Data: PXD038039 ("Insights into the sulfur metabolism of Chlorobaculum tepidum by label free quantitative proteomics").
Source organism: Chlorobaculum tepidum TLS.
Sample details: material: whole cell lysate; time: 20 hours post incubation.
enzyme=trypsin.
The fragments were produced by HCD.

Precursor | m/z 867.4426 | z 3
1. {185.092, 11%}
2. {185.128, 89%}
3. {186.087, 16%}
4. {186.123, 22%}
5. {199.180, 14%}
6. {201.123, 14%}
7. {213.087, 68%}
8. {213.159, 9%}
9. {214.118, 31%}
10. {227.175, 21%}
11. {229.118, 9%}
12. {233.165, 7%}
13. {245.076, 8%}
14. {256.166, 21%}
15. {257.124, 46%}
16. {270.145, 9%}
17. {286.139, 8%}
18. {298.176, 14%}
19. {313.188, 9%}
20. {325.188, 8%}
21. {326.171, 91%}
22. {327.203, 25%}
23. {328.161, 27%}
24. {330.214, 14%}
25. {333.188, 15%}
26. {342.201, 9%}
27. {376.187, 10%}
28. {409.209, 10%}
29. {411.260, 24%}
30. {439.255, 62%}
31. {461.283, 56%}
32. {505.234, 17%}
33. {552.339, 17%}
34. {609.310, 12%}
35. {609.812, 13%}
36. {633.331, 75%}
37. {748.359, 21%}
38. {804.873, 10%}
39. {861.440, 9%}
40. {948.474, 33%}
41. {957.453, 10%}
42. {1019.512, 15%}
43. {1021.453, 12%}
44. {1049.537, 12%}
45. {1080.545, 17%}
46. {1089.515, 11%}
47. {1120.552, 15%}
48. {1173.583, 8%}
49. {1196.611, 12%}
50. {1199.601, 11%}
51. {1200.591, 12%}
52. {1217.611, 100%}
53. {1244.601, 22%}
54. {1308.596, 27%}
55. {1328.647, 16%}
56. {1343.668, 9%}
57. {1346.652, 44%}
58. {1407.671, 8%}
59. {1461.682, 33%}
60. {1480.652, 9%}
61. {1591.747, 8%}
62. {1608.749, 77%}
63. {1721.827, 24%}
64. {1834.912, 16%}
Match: AIAGQPDILIFDEPTASLDGDTGRK - confident
Modifications: none | Mass error: -2.7 ppm | Bonds covered: 17 of 24 | Protein: ABC-type export system, ATP-binding subunit (CT0552, Q8KEY0) | Position in protein: 160-184 | Precursor neutral mass: 2599.306 Da
Assignments: 185.092 int PD-CO, 185.128 b2, 186.087 int GQ, 199.180 int IL-CO, 201.123 int SL, 213.087 int PD, 227.175 int IL, 229.118 int DI, 245.076 int DE, 256.166 b3, 257.124 int AGQ, 270.145 int PTA, 286.139 int LDG, 313.188 b4, 326.171 int PDI, 342.201 int DIL, 376.187 int IFD, 439.255 int PDIL, 461.283 y4, 552.339 int PDILI, 609.310 y12++, 609.812 y12++ 13C, 633.331 y6, 748.359 y7, 804.873 y15++, 861.440 y8, 948.474 y9, 1019.512 y10, 1080.545 y20++, 1120.552 y11, 1199.601 y12-H2O, 1200.591 y12-NH3, 1217.611 y12, 1328.647 y13-H2O, 1346.652 y13, 1461.682 y14, 1608.749 y15, 1721.827 y16, 1834.912 y17